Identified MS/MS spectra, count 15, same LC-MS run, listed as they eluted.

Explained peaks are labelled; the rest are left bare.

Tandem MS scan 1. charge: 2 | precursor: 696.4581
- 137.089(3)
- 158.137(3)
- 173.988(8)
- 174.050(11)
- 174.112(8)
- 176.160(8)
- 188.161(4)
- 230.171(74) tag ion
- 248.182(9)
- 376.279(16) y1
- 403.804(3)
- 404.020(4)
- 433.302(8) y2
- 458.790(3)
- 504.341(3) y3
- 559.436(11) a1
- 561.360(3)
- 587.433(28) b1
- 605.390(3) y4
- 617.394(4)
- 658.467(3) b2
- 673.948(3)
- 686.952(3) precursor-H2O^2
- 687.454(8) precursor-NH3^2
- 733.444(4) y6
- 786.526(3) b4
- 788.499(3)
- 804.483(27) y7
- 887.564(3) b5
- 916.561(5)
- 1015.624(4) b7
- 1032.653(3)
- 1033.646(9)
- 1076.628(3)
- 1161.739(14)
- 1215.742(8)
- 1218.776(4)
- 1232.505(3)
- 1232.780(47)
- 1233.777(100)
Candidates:
  [TMT6plex]-K[TMT6plex]AGATAGK[TMT6plex] with an M+1 precursor, 99%
Theoretical neutral mass: 1389.8912 Da; Bond coverage: 6 of 7; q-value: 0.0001; Neutral mass: 1390.902 Da (M+1 peak)

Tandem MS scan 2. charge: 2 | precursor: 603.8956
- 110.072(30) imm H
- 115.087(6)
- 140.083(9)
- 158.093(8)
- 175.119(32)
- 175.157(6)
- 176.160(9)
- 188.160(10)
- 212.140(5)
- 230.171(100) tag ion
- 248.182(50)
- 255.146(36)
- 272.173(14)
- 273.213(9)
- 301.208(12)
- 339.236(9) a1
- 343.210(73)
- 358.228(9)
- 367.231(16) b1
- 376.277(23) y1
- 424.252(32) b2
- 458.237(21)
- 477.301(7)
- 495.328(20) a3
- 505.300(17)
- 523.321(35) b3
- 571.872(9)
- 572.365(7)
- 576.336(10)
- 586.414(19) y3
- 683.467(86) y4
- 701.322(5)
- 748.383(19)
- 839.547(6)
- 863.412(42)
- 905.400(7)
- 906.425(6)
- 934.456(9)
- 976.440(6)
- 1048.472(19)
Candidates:
  [TMT6plex]-HGVPPLK[TMT6plex] with an M+1 precursor, 95%
Theoretical neutral mass: 1204.7698 Da; Bond coverage: 5 of 6; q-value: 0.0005; Neutral mass: 1205.777 Da (M+1 peak)

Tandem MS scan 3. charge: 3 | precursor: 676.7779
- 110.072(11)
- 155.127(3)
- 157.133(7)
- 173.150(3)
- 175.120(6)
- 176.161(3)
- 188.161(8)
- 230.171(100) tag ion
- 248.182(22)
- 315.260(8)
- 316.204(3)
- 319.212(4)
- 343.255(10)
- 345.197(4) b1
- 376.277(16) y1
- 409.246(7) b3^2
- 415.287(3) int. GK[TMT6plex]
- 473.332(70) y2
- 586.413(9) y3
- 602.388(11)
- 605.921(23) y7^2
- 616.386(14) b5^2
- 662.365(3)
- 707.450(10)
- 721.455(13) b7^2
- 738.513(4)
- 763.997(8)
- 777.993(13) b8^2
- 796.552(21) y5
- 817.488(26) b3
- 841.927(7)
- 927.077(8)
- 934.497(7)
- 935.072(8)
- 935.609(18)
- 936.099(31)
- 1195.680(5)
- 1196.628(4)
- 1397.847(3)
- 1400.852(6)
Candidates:
  [TMT6plex]-DK[TMT6plex]DGK[TMT6plex]PLLPK[TMT6plex] with an M+1 precursor, 99%
Theoretical neutral mass: 2026.2962 Da; Bond coverage: 6 of 9; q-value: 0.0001; Neutral mass: 2027.312 Da (M+1 peak)

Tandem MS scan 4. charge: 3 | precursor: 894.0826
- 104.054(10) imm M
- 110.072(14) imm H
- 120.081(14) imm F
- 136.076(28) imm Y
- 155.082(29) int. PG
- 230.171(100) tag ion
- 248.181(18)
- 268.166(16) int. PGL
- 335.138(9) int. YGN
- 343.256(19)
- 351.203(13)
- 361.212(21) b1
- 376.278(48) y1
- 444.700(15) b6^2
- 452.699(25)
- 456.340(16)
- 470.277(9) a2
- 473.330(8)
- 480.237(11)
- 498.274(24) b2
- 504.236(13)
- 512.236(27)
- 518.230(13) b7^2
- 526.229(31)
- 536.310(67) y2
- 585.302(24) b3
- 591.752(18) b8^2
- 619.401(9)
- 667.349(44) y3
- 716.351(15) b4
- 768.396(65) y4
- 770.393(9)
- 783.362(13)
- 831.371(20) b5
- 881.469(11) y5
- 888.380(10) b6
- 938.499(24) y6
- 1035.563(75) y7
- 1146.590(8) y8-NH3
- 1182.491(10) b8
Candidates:
  [TMT6plex]-MHSMN[Deamidated]GFM[Oxidation]YGNQPGLTMC[Carbamidomethyl]K[TMT6plex] with an M+1 precursor, 90%
Theoretical neutral mass: 2678.2189 Da; Bond coverage: 15 of 18; Neutral mass: 2679.226 Da (M+1 peak)

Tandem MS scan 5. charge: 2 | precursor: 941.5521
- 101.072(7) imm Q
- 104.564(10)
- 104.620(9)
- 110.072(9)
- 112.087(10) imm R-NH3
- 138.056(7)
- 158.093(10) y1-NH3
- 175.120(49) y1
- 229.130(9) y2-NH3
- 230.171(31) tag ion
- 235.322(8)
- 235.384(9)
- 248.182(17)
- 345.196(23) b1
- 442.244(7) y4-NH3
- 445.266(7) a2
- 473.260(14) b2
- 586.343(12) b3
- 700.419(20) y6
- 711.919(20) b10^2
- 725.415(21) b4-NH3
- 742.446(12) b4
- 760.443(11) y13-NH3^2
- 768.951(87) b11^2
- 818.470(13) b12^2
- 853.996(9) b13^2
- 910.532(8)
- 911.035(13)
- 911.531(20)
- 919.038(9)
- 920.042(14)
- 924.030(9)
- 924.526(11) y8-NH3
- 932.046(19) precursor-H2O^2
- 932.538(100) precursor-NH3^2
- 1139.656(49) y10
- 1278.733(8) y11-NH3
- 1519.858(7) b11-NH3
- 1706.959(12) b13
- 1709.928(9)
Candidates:
  [TMT6plex]-DQLRPTQLLQNVAR with an M+1 precursor, 99%
Theoretical neutral mass: 1880.0795 Da; Bond coverage: 9 of 13; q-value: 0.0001; Neutral mass: 1881.090 Da (M+1 peak)

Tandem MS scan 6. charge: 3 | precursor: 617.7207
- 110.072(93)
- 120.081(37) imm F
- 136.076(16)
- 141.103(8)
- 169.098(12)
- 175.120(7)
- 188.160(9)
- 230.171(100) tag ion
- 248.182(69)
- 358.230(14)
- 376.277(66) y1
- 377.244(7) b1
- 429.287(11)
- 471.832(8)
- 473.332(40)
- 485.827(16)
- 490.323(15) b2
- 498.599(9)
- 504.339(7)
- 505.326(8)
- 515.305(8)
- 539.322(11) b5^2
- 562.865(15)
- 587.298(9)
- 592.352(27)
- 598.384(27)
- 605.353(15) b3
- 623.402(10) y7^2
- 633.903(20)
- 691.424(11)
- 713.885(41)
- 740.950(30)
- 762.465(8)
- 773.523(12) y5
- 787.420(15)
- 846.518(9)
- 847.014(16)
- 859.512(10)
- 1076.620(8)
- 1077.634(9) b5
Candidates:
  [TMT6plex]-FLDK[TMT6plex]DGLINK[TMT6plex] with an M+1 precursor, 98%
Theoretical neutral mass: 1849.1282 Da; Bond coverage: 5 of 9; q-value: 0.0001; Neutral mass: 1850.140 Da (M+1 peak)

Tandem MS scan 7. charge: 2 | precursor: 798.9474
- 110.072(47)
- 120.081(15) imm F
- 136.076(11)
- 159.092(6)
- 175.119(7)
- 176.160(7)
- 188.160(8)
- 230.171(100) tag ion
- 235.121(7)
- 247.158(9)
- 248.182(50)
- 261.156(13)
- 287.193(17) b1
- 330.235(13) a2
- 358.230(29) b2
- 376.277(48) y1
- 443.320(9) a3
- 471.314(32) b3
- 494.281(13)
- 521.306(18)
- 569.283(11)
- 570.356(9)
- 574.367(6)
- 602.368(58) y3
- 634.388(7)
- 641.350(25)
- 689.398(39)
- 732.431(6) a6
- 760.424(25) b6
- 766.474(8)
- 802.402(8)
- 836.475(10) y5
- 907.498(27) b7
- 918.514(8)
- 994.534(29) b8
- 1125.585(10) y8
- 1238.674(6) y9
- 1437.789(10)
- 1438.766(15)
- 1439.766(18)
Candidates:
  [TMT6plex]-GALMSAFSPEK[TMT6plex] with an M+1 precursor, 99%
Theoretical neutral mass: 1594.8795 Da; Bond coverage: 7 of 10; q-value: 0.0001; Neutral mass: 1595.880 Da (M+1 peak)

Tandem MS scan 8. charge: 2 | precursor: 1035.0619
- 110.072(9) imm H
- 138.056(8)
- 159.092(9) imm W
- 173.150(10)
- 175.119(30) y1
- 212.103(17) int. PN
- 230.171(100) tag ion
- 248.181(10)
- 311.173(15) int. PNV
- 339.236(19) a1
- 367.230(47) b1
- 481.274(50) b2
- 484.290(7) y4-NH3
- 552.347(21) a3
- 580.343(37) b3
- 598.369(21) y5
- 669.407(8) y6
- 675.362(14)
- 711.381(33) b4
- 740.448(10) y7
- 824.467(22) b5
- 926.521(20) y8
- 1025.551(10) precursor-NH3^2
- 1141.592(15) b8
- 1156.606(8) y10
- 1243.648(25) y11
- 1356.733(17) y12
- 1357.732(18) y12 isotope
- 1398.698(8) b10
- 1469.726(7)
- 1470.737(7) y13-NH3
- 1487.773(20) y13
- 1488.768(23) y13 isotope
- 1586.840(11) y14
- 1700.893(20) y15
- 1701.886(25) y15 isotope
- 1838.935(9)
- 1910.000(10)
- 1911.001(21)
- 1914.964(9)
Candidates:
  [TMT6plex]-HNVMISTEWAAPNVLR with an M+2 precursor, 99%
Theoretical neutral mass: 2066.0934 Da; Bond coverage: 11 of 15; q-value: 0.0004; Neutral mass: 2068.109 Da (M+2 peak)

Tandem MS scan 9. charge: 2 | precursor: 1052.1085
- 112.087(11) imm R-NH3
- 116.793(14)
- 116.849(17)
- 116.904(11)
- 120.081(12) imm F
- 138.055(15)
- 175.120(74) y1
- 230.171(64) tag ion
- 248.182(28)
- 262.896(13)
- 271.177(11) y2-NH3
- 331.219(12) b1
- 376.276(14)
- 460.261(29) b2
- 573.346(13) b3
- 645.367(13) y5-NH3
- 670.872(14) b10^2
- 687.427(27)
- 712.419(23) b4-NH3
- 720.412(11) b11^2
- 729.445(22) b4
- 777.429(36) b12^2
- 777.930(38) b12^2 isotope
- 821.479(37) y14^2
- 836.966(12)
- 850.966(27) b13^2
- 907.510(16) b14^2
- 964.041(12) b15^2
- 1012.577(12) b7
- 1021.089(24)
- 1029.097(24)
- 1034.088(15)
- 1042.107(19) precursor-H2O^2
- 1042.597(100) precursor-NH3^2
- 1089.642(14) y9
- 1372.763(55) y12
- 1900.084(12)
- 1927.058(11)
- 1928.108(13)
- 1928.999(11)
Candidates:
  [TMT6plex]-TELRPGETLNVNFLLR with an M+2 precursor, 99%
Theoretical neutral mass: 2100.1894 Da; Bond coverage: 11 of 15; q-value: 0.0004; Neutral mass: 2102.202 Da (M+2 peak)

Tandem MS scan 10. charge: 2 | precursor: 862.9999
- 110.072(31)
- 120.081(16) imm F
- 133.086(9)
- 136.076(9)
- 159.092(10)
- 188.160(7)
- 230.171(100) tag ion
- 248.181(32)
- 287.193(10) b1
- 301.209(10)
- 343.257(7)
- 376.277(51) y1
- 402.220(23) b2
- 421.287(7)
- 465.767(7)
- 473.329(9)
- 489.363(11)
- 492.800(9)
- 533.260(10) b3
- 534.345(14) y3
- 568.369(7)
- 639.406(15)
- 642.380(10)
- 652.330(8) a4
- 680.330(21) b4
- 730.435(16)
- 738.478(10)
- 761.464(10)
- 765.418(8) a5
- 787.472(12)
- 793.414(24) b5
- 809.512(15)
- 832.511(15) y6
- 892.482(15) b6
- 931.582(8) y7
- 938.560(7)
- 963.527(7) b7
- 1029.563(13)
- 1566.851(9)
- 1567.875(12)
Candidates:
  [TMT6plex]-GDMFLVANLGTK[TMT6plex] with an M+1 precursor, 99%
Theoretical neutral mass: 1722.9744 Da; Bond coverage: 9 of 11; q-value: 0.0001; Neutral mass: 1723.985 Da (M+1 peak)

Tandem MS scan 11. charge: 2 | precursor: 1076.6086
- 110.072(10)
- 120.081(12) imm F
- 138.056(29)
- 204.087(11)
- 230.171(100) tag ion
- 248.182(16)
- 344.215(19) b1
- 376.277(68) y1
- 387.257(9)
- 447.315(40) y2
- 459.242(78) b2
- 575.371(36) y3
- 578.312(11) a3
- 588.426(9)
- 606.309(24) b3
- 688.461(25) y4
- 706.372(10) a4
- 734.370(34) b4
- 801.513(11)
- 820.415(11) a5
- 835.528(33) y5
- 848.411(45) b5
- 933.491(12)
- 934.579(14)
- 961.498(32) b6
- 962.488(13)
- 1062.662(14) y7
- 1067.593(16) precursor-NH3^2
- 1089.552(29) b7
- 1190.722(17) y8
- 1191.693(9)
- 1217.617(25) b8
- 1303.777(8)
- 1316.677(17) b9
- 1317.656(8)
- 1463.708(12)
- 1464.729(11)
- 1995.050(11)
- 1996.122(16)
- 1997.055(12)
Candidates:
  [TMT6plex]-NDFQNLQQVFLQAK[TMT6plex] with an M+1 precursor, 99%
Theoretical neutral mass: 2150.1890 Da; Bond coverage: 13 of 13; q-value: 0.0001; Neutral mass: 2151.203 Da (M+1 peak)

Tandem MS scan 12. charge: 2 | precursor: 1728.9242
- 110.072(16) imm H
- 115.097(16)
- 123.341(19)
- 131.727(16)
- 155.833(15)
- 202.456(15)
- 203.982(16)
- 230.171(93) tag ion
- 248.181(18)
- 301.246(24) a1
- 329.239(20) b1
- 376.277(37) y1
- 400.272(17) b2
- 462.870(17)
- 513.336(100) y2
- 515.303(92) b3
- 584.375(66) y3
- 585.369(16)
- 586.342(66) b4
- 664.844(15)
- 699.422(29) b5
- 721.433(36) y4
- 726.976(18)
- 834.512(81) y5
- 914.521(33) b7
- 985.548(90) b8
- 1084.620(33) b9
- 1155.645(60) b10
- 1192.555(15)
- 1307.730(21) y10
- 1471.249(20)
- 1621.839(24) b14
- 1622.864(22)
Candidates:
  [TMT6plex]-VADALTNAVAHVDDMPNALSALSDLHAHK[TMT6plex] with an M+2 precursor, 98%
Theoretical neutral mass: 3453.8080 Da; Bond coverage: 16 of 28; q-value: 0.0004; Neutral mass: 3455.834 Da (M+2 peak)

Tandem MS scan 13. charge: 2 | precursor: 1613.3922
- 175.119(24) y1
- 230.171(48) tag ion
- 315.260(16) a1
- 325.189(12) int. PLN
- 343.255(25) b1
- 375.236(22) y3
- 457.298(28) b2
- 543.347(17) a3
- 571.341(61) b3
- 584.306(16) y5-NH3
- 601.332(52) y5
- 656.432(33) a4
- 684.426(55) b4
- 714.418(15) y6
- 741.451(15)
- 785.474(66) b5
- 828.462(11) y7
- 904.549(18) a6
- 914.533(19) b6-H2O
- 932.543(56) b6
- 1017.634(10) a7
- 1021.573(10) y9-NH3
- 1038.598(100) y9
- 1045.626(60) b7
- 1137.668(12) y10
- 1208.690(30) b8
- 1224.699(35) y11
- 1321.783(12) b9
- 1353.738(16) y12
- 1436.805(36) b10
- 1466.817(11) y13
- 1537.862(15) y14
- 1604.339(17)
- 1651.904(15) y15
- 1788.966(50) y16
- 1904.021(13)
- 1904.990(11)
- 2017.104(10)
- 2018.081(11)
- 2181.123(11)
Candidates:
  [TMT6plex]-LNNLTFLYLDHNALESVPLNLPESLR with an M+1 precursor, 99%
Theoretical neutral mass: 3223.7444 Da; Bond coverage: 22 of 25; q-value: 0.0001; Neutral mass: 3224.770 Da (M+1 peak)

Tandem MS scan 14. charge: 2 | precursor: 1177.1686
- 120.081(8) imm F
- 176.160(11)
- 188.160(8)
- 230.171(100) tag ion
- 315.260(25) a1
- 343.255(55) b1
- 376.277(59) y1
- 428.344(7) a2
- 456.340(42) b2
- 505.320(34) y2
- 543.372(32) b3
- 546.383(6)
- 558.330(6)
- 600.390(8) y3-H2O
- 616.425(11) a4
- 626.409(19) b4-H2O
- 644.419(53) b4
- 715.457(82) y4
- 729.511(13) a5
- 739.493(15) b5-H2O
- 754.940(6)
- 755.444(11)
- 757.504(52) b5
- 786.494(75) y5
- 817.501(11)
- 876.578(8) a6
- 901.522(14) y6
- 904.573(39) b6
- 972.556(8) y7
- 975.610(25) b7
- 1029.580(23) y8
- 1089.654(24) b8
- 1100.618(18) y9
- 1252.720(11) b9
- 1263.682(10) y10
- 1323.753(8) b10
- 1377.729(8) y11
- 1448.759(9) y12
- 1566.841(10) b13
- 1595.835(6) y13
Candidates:
  [TMT6plex]-LLSTLFANYAGADAPIEK[TMT6plex] with an M+1 precursor, 99%
Theoretical neutral mass: 2351.3142 Da; Bond coverage: 16 of 17; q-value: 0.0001; Neutral mass: 2352.323 Da (M+1 peak)

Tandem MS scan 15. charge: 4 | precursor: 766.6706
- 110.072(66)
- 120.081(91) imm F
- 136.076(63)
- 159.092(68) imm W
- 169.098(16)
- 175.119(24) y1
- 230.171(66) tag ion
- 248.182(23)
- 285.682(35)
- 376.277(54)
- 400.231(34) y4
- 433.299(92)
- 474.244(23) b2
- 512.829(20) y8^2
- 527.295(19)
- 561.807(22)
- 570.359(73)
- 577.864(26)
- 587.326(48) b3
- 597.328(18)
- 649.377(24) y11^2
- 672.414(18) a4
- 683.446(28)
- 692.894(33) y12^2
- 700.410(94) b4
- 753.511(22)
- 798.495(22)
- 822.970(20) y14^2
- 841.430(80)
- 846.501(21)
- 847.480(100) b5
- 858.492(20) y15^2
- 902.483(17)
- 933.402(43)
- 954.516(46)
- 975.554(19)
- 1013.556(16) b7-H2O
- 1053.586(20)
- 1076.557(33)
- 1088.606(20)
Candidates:
  [TMT6plex]-DELLFPSWEALFSGSEGPLK[TMT6plex]PGAR with an M+2 precursor, 90%
Theoretical neutral mass: 3060.6326 Da; Bond coverage: 11 of 23; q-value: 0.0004; Neutral mass: 3062.653 Da (M+2 peak)

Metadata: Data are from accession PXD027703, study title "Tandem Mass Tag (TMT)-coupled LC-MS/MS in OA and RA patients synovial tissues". Taxonomy: Homo sapiens. Quantitative proteomics comparing synovial tissue from rheumatoid arthritis and osteoarthritis patients undergoing joint replacement. Patient samples were pooled into three groups per disease, TMT-labelled, combined into one multiplex and fractionated by high pH reversed phase; each run is one fraction of the mixed sample. Experimental condition: run type: fraction series; material: synovial tissue; mixed groups: rheumatoid arthritis pools and osteoarthritis pools; extract: high pH reversed-phase peptide fraction. The proteins were cleaved with trypsin. Setup: Q Exactive, HCD.